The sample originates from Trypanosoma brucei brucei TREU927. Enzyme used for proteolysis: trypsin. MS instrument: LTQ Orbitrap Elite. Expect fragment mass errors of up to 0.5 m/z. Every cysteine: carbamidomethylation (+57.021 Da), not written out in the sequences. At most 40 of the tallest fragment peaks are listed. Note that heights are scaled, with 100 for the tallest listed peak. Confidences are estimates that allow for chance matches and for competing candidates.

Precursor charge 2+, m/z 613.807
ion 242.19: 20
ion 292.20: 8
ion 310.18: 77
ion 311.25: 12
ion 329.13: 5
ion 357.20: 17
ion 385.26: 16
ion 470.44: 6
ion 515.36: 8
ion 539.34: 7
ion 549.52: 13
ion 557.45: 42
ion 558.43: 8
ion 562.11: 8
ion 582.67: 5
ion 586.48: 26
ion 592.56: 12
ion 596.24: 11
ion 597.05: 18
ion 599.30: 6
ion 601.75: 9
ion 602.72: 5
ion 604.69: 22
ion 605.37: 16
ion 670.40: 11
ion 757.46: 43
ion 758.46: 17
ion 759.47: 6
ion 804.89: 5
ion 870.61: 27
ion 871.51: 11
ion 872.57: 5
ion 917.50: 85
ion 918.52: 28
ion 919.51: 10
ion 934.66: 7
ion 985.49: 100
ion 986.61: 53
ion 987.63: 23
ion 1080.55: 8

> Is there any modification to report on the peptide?
None to report.

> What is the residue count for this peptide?
Number of residues: 10.

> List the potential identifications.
{"IKDISMNDYK": "99%"}

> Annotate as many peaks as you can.
310.18  y2
757.46  y6
870.61  y7
985.49  y8
242.19  b2
357.20  b3
470.44  b4
917.50  b8
1080.55  b9
292.20  y2-18
329.13  a3
557.45  b5 or y9(2+)
670.40  y5 or b6-18
604.69  prec-18(2+)
758.46  y6 M+1
871.51  y7 M+1
918.52  b8 M+1
986.61  y8 M+1

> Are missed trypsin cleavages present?
1, C-terminal to K2.

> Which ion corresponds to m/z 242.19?
The peak at m/z 242.19 is assigned to b2, which represents the first 2 residues (IK), charge 1+.